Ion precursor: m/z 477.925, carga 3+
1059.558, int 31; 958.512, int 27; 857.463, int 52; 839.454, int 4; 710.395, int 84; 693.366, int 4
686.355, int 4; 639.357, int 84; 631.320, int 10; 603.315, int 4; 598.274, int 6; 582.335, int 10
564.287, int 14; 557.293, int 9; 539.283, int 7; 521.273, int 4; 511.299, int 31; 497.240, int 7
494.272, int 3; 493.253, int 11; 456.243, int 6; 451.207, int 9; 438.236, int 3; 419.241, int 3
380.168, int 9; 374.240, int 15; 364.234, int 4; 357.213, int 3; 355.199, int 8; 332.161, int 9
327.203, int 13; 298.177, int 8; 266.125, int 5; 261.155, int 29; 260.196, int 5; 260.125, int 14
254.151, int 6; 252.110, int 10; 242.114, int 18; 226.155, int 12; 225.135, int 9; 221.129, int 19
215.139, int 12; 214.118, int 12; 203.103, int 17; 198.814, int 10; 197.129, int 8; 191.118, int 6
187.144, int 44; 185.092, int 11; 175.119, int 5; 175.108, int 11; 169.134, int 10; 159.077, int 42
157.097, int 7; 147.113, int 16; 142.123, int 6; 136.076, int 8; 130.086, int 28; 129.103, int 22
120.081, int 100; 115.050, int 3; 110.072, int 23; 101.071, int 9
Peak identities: 147.113 y1 +K; 260.196 y2 +L; 374.240 y3 +N; 511.299 y4 +H; 582.335 y5 +A; 639.357 y6 +G; 710.395 y7 +A; 857.463 y8 +F; 958.512 y9 +T; 1059.558 y10 +T; 159.077 b2 +TG; 260.125 b3 +T; 129.103 y1-H2O; 130.086 y1-NH3; 357.213 y3-NH3; 494.272 y4-NH3; 693.366 y7-NH3; 521.273 y10-H2O++; 242.114 b3-H2O; 355.199 b4-H2O; 456.243 b5-H2O; 557.293 b6-H2O; 175.108 internal-TT-CO; 185.092 internal-TT-H2O; 187.144 internal-TI-CO; 197.129 internal-TI-H2O; 203.103 internal-TT; 215.139 internal-TI; 252.110 internal-HN; 266.125 internal-GAH; 380.168 internal-GAHN; 110.072 H immonium; 120.081 F immonium
Top candidate: TGTITTFAGAHNLK - 0.99
Mods: none | Formula: C63H102N18O20 | Theoretical neutral mass: 1430.7518 Da | Share of listed intensity explained: 74% | Bond coverage: 12 of 13 | Protein match: Tr-type G domain-containing protein (A0A5K4F8X9) | Order taken from the database: T1-G2

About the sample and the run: The material is from Schistosoma mansoni. Recorded for this sample: material: esophageal fragment; time: adult, 45 days after mouse infection. Proteins were digested with trypsin.